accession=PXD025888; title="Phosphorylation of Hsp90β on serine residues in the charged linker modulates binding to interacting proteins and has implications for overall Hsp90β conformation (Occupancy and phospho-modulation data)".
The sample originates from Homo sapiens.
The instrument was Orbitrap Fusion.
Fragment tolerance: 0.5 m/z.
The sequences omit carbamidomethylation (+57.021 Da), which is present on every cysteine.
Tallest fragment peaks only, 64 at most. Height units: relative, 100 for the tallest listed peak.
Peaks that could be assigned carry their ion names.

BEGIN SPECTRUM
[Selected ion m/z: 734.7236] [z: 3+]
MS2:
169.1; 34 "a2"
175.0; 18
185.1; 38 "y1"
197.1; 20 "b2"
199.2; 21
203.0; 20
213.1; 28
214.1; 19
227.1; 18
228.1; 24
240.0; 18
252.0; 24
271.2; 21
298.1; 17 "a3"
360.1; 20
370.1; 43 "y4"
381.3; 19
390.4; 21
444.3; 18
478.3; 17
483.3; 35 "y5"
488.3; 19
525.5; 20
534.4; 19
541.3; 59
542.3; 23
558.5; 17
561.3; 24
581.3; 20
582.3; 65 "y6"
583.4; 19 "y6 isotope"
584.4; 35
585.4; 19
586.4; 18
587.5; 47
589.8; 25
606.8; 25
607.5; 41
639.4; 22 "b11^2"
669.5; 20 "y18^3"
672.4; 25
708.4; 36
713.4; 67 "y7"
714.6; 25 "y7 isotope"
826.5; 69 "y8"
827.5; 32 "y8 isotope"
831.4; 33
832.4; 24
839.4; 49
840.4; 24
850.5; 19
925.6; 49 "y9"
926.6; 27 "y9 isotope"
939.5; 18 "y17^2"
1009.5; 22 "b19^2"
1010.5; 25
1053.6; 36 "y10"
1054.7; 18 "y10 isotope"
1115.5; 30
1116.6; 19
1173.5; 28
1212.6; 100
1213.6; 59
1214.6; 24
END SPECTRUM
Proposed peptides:
1. VPEEEK[Label:13C(6)15N(2)]DTNVQVLMVLGAGR[Label:13C(6)15N(4)] (confident, 99%)
Calculated mass: 2201.1481 Da
Mass error: +0.4 ppm
Share of listed intensity explained: 36%
Protein: Protein arginine N-methyltransferase 5 (PRMT5, O14744)
Protein positions: 349-368
Taxon: Homo sapiens
Order taken from the database: V1-P2, E4-V10, G17-G19